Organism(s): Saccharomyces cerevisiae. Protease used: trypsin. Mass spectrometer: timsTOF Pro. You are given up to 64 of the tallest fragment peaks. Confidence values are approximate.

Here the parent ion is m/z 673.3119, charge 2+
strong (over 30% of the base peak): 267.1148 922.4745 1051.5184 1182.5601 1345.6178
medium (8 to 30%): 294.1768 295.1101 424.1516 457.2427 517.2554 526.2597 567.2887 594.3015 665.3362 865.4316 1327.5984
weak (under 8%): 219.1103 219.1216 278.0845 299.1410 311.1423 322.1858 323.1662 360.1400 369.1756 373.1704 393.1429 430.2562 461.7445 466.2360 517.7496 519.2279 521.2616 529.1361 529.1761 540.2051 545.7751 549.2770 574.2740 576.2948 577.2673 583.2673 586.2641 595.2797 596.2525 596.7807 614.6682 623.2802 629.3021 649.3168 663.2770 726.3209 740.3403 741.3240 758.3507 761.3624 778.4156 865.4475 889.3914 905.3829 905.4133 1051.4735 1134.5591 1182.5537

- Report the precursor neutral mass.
  1344.609 Da, where the mass equals 2 times (m/z − 1.00728).

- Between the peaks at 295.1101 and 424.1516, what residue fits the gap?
  Between the peaks lies a gap of 129.0415, matching glutamate (E), for which the residue mass is 129.0426.

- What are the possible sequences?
  1. YMEGSIAHYFK: very high

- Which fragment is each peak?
  294.1768 -> y2, 457.2427 -> y3, 594.3015 -> y4, 665.3362 -> y5, 778.4156 -> y6, 865.4475 -> y7, 922.4745 -> y8, 461.7445 -> y8(2+), 1051.5184 -> y9, 526.2597 -> y9(2+), 1182.5601 -> y10, 295.1101 -> b2, 424.1516 -> b3, 889.3914 -> b8, 576.2948 -> y4-H2O, 577.2673 -> y4-NH3, 517.2554 -> y9-H2O(2+), 517.7496 -> y9-NH3(2+), 583.2673 -> y10-NH3(2+), 663.2770 -> b6-H2O, 267.1148 -> a2, 1345.6178 -> prec, 322.1858 -> int IAH

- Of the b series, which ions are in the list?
  b2, b3 and b8.